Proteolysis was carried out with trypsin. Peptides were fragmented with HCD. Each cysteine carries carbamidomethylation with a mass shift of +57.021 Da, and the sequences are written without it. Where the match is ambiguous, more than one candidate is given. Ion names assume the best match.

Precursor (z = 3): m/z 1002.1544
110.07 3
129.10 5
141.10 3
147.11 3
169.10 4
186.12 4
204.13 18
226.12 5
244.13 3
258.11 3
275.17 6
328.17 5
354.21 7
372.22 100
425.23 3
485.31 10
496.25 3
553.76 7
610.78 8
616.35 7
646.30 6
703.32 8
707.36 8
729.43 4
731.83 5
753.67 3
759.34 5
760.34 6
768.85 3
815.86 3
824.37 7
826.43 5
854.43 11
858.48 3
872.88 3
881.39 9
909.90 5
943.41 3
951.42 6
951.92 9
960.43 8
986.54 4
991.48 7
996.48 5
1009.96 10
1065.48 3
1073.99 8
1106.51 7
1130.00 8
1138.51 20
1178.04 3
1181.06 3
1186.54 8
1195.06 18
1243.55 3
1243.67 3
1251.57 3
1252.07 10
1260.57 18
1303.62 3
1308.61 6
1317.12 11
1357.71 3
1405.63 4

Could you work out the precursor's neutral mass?
It is 3003.441 Da, since (m/z − 1.00728) × 3 gives that value.

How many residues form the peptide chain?
Residues: 30.

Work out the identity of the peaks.
147.11 y1+ +K; 204.13 y2+ +G; 275.17 y3+ +A; 372.22 y4+ +P; 485.31 y5+ +I; 616.35 y6+ +M; 729.43 y7+ +I; 858.48 y8+ +E; 986.54 y9+ +Q; 1243.67 y12+ +GTV; 1357.71 y13+ +N; 328.17 b4+; 425.23 b5+ +P; 707.36 b8+ +PGQ; 854.43 b9+ +F; 991.48 b10+ +H; 496.25 b10++; 1106.51 b11+ +D; 553.76 b11++; 610.78 b12++ +N; 646.30 b13++ +A; 1405.63 b14+ +N; 703.32 b14++; 731.83 b15++ +G; 760.34 b16++ +G; 824.37 b17++ +Q; 881.39 b18++ +N; 909.90 b19++ +G; 960.43 b20++ +T; 1009.96 b21++ +V; 1073.99 b22++ +Q; 1138.51 b23++ +E; 1195.06 b24++ +I; 1260.57 b25++ +M; 1317.12 b26++ +I; 129.10 y1-H2O+; 186.12 y2-H2O+; 354.21 y4-H2O+; 815.86 b17-NH3++; 872.88 b18-NH3++; 951.42 b20-H2O++; 951.92 b20-NH3++; 1065.48 b22-NH3++; 1130.00 b23-NH3++; 1186.54 b24-NH3++; 1251.57 b25-H2O++; 1252.07 b25-NH3++; 1308.61 b26-NH3++; 826.43 a9+; 996.48 p-NH3+++; 141.10 internal PA-CO; 169.10 internal PA; 226.12 internal PAG; 258.11 internal QE; 110.07 imm. H

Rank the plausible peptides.
GRGGPPGQFHDNANGGQNGTVQEIMIPAGK, probability 99%

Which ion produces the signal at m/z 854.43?
m/z 854.43 represents b9+, namely the first 9 residues (GRGGPPGQF), charge 1+.

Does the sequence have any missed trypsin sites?
1 missed: after R2.

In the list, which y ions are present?
y1, y2, y3, y4, y5, y6, y7, y8, y9, y12 and y13.